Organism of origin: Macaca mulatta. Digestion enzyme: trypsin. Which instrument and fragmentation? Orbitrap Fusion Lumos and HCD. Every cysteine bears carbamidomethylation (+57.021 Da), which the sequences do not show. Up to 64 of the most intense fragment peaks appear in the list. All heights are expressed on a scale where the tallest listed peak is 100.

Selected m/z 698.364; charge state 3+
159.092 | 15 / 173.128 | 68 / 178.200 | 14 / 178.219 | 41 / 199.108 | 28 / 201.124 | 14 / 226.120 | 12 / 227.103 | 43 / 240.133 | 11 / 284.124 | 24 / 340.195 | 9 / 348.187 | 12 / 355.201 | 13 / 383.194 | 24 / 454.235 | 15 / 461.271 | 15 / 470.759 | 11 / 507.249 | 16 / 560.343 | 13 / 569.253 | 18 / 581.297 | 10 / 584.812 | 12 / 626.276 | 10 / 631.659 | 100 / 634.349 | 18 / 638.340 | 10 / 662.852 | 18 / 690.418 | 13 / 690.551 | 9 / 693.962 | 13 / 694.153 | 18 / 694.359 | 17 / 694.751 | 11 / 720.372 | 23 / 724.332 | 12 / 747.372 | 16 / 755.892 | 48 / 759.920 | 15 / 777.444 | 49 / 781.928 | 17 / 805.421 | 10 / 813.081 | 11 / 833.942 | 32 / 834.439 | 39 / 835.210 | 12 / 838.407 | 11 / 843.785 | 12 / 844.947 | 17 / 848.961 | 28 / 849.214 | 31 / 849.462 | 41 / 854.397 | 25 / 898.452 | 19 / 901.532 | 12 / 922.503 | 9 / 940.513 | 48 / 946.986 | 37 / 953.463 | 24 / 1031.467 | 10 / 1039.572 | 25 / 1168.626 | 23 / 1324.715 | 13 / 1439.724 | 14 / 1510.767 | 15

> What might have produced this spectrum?
- SLPEGVAN(deam)GVEVYSTKINSK 99%

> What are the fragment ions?
| m/z | ion |
|---|---|
| 631.659 | y18+++ |
| 173.128 | a2+ |
| 777.444 | y7+ |
| 755.892 | y14++ |
| 940.513 | y8+ |
| 227.103 | internal-PE |
| 834.439 | y16++ isotope |
| 946.986 | y18++ |
| 833.942 | y16++ |
| 199.108 | internal-PE-CO |
| 1039.572 | y9+ |
| 383.194 | internal-PEGV |
| 284.124 | internal-PEG |
| 720.372 | y13++ |
| 1168.626 | y10+ |
| 898.452 | y17++ |
| 569.253 | internal-PEGVAN(deam) |
| 634.349 | y11++ |
| 662.852 | y12++ |
| 747.372 | y14-NH3++ |
| 1510.767 | y14+ |
| 461.271 | y4+ |
| 201.124 | b2+ |
| 1439.724 | y13+ |
| 1324.715 | y12+ |
| 690.418 | y6+ |
| 348.187 | y3+ |
| 584.812 | y10++ |
| 470.759 | y8++ |
| 805.421 | y15++ |
| 922.503 | y8-H2O+ |